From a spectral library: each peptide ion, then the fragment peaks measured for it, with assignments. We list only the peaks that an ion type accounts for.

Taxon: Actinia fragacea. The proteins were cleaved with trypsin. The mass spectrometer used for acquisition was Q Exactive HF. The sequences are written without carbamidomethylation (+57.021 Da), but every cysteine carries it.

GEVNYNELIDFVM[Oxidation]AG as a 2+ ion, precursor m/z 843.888
* 102.055 -> 8 <immonium E>;
* 104.053 -> 5 <immonium M>;
* 120.081 -> 70 <immonium F>;
* 136.075 -> 18 <immonium Y>;
* 147.076 -> 16 <y2+>;
* 159.076 -> 7 <a2+>;
* 187.071 -> 29 <b2+>;
* 230.113 -> 26 <y3-CH4SO+>;
* 258.144 -> 5 <a3+>;
* 276.101 -> 6 <y3-H2O+>;
* 286.139 -> 16 <b3+>;
* 294.111 -> 100 <y3+>;
* 318.146 -> 10 <internal VM[Oxidation]A>;
* 339.165 -> 20 <internal NEL-H2O>;
* 342.202 -> 5 <internal LID>;
* 357.176 -> 16 <internal NEL>;
* 362.169 -> 30 <internal DFV>;
* 376.185 -> 8 <internal IDF>;
* 382.171 -> 5 <b4-H2O+>;
* 383.155 -> 6 <b4-NH3+>;
* 392.156 -> 5 <internal NYN>;
* 393.178 -> 22 <y4+>;
* 400.182 -> 12 <b4+>;
* 407.155 -> 8 <internal YNE>;
* 475.252 -> 8 <internal IDFV>;
* 509.204 -> 24 <internal DFVM[Oxidation]>;
* 520.239 -> 5 <internal YNEL>;
* 521.197 -> 14 <internal NYNE>;
* 535.251 -> 6 <a5+>;
* 563.243 -> 18 <b5+>;
* 591.272 -> 7 <y6-CH4SO+>;
* 660.256 -> 11 <b6-NH3+>;
* 677.286 -> 5 <b6+>;
* 789.302 -> 21 <b7-NH3+>;
* 806.326 -> 13 <b7+>;
* 901.398 -> 6 <b8-H2O+>;
* 902.385 -> 15 <b8-NH3+>;
* 919.410 -> 12 <b8+>;
* 1015.465 -> 7 <b9-NH3+>;
* 1032.504 -> 7 <b9+>;
* 1130.489 -> 5 <b10-NH3+>;
* 1147.525 -> 25 <b10+>;
* 1277.561 -> 7 <b11-NH3+>;
* 1294.596 -> 9 <b11+>
Estimated confidence: almost certain, 99%

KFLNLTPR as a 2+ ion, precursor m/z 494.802
* 101.107 -> 12 <a1+>;
* 112.087 -> 2 <immonium R-NH3>;
* 120.081 -> 25 <immonium F>;
* 175.119 -> 14 <y1+>;
* 197.128 -> 4 <internal LT-H2O>;
* 215.139 -> 5 <internal LT>;
* 228.134 -> 3 <internal LN>;
* 233.164 -> 4 <internal FL-CO>;
* 248.175 -> 3 <a2+>;
* 255.144 -> 15 <y2-NH3+>;
* 258.159 -> 9 <b2-H2O+>;
* 259.143 -> 9 <b2-NH3+>;
* 261.159 -> 2 <internal FL>;
* 272.171 -> 12 <y2+>;
* 276.170 -> 11 <b2+>;
* 371.243 -> 7 <b3-H2O+>;
* 373.219 -> 11 <y3+>;
* 375.201 -> 4 <internal FLN>;
* 389.254 -> 6 <b3+>;
* 485.794 -> 3 <precursor-H2O++>;
* 486.298 -> 12 <y4+>;
* 583.317 -> 5 <y5-NH3+>;
* 600.344 -> 48 <y5+>;
* 616.377 -> 2 <b5+>;
* 695.417 -> 2 <y6-H2O+>;
* 696.406 -> 2 <y6-NH3+>;
* 713.427 -> 100 <y6+>;
* 843.466 -> 3 <y7-NH3+>;
* 860.496 -> 94 <y7+>
Estimated confidence: almost certain, 99%

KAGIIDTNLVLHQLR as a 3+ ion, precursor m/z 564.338
* 101.071 -> 9 <immonium Q>;
* 101.107 -> 6 <a1+>;
* 110.071 -> 29 <immonium H>;
* 120.081 -> 30 <b3-H2O++>;
* 129.066 -> 4 <internal AG>;
* 143.117 -> 11 <internal GI-CO>;
* 171.112 -> 9 <internal GI>;
* 175.118 -> 27 <y1+>;
* 182.128 -> 5 <b2-H2O+>;
* 183.112 -> 8 <b2-NH3+>;
* 199.071 -> 6 <internal DT-H2O>;
* 199.180 -> 7 <internal II-CO>;
* 200.139 -> 9 <b2+>;
* 201.123 -> 7 <internal ID-CO>;
* 214.154 -> 6 <internal QL-CO>;
* 216.097 -> 10 <internal TN>;
* 217.082 -> 4 <internal DT>;
* 227.174 -> 7 <internal II>;
* 228.134 -> 5 <internal NL>;
* 229.117 -> 6 <internal ID>;
* 240.133 -> 5 <b3-NH3+>;
* 242.149 -> 16 <internal QL>;
* 251.149 -> 9 <internal LH>;
* 266.124 -> 5 <internal HQ>;
* 277.163 -> 18 <y4++>;
* 284.196 -> 4 <internal GII>;
* 288.203 -> 8 <y2+>;
* 331.123 -> 5 <internal DTN>;
* 333.705 -> 13 <y5++>;
* 342.249 -> 6 <a4+>;
* 370.244 -> 8 <b4+>;
* 379.207 -> 5 <internal LHQ>;
* 416.260 -> 31 <y3+>;
* 444.206 -> 7 <internal IDTN>;
* 483.327 -> 6 <b5+>;
* 536.293 -> 5 <y4-NH3+>;
* 553.318 -> 71 <y4+>;
* 598.355 -> 10 <b6+>;
* 604.839 -> 5 <y10++>;
* 649.373 -> 4 <y5-NH3+>;
* 661.382 -> 9 <y11++>;
* 666.402 -> 100 <y5+>;
* 681.388 -> 5 <b7-H2O+>;
* 699.403 -> 9 <b7+>;
* 765.469 -> 48 <y6+>;
* 795.433 -> 5 <b8-H2O+>;
* 796.416 -> 10 <b8-NH3+>;
* 813.444 -> 36 <b8+>;
* 878.554 -> 14 <y7+>;
* 909.505 -> 4 <b9-NH3+>;
* 926.527 -> 21 <b9+>;
* 992.596 -> 12 <y8+>;
* 1025.596 -> 9 <b10+>;
* 1093.643 -> 10 <y9+>;
* 1191.644 -> 5 <y10-NH3+>;
* 1208.668 -> 17 <y10+>;
* 1321.750 -> 6 <y11+>
Estimated confidence: almost certain, 99%

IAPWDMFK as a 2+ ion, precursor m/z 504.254
* 120.081 -> 98 <immonium F>;
* 129.102 -> 44 <y1-H2O+>;
* 130.086 -> 21 <y1-NH3+>;
* 147.112 -> 50 <y1+>;
* 157.133 -> 76 <a2+>;
* 159.091 -> 30 <immonium W>;
* 169.097 -> 10 <internal AP>;
* 185.128 -> 38 <b2+>;
* 256.144 -> 17 <internal PW-CO>;
* 284.139 -> 14 <internal PW>;
* 294.180 -> 19 <y2+>;
* 302.112 -> 12 <internal WD>;
* 399.165 -> 62 <internal PWD>;
* 412.192 -> 100 <y6++>;
* 425.220 -> 23 <y3+>;
* 433.152 -> 9 <internal WDM>;
* 447.712 -> 19 <y7++>;
* 530.205 -> 30 <internal PWDM>;
* 540.248 -> 52 <y4+>;
* 677.271 -> 7 <internal PWDMF>;
* 726.325 -> 62 <y5+>;
* 823.376 -> 69 <y6+>;
* 894.412 -> 9 <y7+>
Estimated confidence: almost certain, 99%

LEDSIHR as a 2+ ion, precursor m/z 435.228
* 102.055 -> 16 <immonium E>;
* 110.071 -> 28 <immonium H>;
* 158.092 -> 8 <y1-NH3+>;
* 175.118 -> 47 <y1+>;
* 215.138 -> 64 <a2+>;
* 243.133 -> 19 <b2+>;
* 256.650 -> 3 <y4++>;
* 294.167 -> 2 <y2-H2O+>;
* 295.151 -> 4 <y2-NH3+>;
* 312.177 -> 18 <y2+>;
* 314.162 -> 4 <y5++>;
* 358.160 -> 3 <b3+>;
* 369.681 -> 11 <y6-H2O++>;
* 425.260 -> 10 <y3+>;
* 512.293 -> 50 <y4+>;
* 609.306 -> 4 <y5-H2O+>;
* 610.290 -> 7 <y5-NH3+>;
* 627.318 -> 100 <y5+>;
* 738.347 -> 9 <y6-H2O+>;
* 756.360 -> 67 <y6+>
Estimated confidence: almost certain, 98%

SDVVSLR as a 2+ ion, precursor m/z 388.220
* 112.087 -> 2 <immonium R-NH3>;
* 158.092 -> 8 <y1-NH3+>;
* 159.112 -> 8 <internal VS-CO>;
* 169.096 -> 2 <internal VS-H2O>;
* 171.149 -> 12 <internal VV-CO>;
* 173.128 -> 6 <internal SL-CO>;
* 175.071 -> 28 <a2+>;
* 175.118 -> 44 <y1+>;
* 183.112 -> 2 <internal SL-H2O>;
* 185.055 -> 2 <b2-H2O+>;
* 187.107 -> 16 <internal VS>;
* 199.144 -> 4 <internal VV>;
* 201.123 -> 10 <internal SL>;
* 203.066 -> 35 <b2+>;
* 215.102 -> 3 <internal DV>;
* 271.176 -> 7 <y2-NH3+>;
* 274.139 -> 4 <a3+>;
* 284.123 -> 2 <b3-H2O+>;
* 286.175 -> 2 <internal VVS>;
* 288.202 -> 10 <y2+>;
* 302.134 -> 13 <b3+>;
* 358.207 -> 9 <y3-NH3+>;
* 375.234 -> 62 <y3+>;
* 456.292 -> 5 <y4-H2O+>;
* 457.276 -> 3 <y4-NH3+>;
* 474.302 -> 100 <y4+>;
* 573.369 -> 62 <y5+>;
* 688.396 -> 12 <y6+>
Estimated confidence: almost certain, 99%